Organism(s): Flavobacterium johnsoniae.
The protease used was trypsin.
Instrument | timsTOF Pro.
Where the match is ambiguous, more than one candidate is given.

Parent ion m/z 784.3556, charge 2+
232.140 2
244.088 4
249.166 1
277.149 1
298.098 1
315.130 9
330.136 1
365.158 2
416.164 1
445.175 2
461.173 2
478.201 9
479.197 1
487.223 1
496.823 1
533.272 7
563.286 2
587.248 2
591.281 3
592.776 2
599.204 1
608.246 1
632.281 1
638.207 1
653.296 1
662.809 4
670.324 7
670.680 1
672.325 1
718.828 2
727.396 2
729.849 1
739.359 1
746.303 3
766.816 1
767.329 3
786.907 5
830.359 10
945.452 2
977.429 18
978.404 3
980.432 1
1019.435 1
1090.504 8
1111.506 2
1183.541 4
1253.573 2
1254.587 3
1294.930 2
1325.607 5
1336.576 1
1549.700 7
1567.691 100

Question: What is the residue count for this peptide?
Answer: It contains 13 residues.

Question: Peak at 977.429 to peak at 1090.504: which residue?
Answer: With a residue mass of 113.084, leucine or isoleucine (L/I) matches the gap of 113.075.

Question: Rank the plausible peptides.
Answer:
#1 NEAYIFC(+57.02)HSVDGR - very high

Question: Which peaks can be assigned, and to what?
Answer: 232.140 -> y2; 533.272 -> y5; 670.324 -> y6; 830.359 -> y7; 977.429 -> y8; 1090.504 -> y9; 1253.573 -> y10; 662.809 -> y11(2+); 244.088 -> b2; 315.130 -> b3; 478.201 -> b4; 591.281 -> b5; 1336.576 -> b11; 330.136 -> y3-NH3; 653.296 -> y6-NH3; 718.828 -> y12-NH3(2+); 298.098 -> b3-NH3; 461.173 -> b4-NH3; 563.286 -> a5; 1567.691 -> parent; 1254.587 -> y10 iso1

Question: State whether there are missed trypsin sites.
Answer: The peptide contains none.

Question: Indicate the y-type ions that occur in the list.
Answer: y2, y5, y6, y7, y8, y9, y10 and y11.